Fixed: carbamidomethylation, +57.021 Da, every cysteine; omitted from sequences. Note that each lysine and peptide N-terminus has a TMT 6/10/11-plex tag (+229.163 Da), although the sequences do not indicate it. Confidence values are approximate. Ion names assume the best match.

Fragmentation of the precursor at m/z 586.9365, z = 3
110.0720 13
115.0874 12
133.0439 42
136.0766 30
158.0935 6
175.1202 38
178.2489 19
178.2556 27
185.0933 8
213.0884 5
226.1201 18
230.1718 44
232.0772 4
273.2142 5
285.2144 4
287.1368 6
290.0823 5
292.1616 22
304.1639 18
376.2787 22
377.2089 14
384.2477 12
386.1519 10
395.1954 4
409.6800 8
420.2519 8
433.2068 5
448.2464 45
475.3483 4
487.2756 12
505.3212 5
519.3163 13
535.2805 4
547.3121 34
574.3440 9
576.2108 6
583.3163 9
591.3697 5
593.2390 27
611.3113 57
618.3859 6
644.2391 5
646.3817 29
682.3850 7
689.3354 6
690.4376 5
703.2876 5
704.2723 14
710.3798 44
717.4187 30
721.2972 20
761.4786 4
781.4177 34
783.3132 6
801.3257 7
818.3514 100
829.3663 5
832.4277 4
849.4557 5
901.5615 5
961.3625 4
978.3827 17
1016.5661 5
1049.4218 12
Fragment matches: 175.1202 = y1+, 304.1639 = y2+, 433.2068 = y3+, 593.2390 = y4+, 721.2972 = y5+, 818.3514 = y6+, 409.6800 = y6++, 978.3827 = y7+, 1049.4218 = y8+, 377.2089 = b1+, 448.2464 = b2+, 611.3113 = b3+, 710.3798 = b4+, 781.4177 = b5+, 158.0935 = y1-NH3+, 287.1368 = y2-NH3+, 576.2108 = y4-NH3+, 703.2876 = y5-H2O+, 704.2723 = y5-NH3+, 801.3257 = y6-NH3+, 961.3625 = y7-NH3+, 384.2477 = b2-CH4SO+, 547.3121 = b3-CH4SO+, 646.3817 = b4-CH4SO+, 717.4187 = b5-CH4SO+, 420.2519 = a2+, 583.3163 = a3+, 682.3850 = a4+, 226.1201 = int PQ, 232.0772 = int AC, 290.0823 = int CE, 386.1519 = int CPQ, 644.2391 = int PQCEE, 133.0439 = Imm-C(cam), 136.0766 = Imm-Y, 230.1718 = cleaved tag
Top hit: M[+15.9949]AYVACPQCEER [almost certain]
Molecular formula: C69[13C]4H116N19[15N]O24S3
Error: +7.9 ppm
Intensity explained: 76%
Protein's organism: Desulfitobacterium hafniense
Neutral mass: 1757.788 Da
Cleavage: one end was not made by the enzyme
Order not fixed by the main ion series: none

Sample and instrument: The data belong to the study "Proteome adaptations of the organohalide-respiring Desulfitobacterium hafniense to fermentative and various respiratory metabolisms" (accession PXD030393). Sample origin: Desulfitobacterium hafniense DCB-2. Sample details: strain: DCB-2; material: cells; extract: OFF-Gel peptide fraction; fraction: 02. The peptides come from proteins digested with trypsin. Precursors were fragmented using HCD; instrument: Orbitrap Fusion Lumos.